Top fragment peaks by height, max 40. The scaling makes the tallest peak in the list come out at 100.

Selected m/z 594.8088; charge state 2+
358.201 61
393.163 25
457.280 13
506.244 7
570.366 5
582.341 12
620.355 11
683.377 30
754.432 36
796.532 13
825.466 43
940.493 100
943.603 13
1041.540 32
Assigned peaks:
mz,ion
582.34,y4
754.43,y6
825.47,y7
940.49,y8
1041.54,y9
Candidate sequences: {"FTDAATFFLR": "99%"}
PTMs: none
Theoretical neutral mass: 1187.5975 Da
Intensity explained: 56%
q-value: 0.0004
Observed mass: 1187.603 Da
Order taken from the database: A5-T6, F7-R10

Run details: The sample was sourced from Arabidopsis thaliana. Recorded for this sample: strain: Col-0; time: 2.5 weeks growth; medium: soil, 16 hour photoperiod. Cleavage enzyme: trypsin. MS/MS acquired on Q Exactive.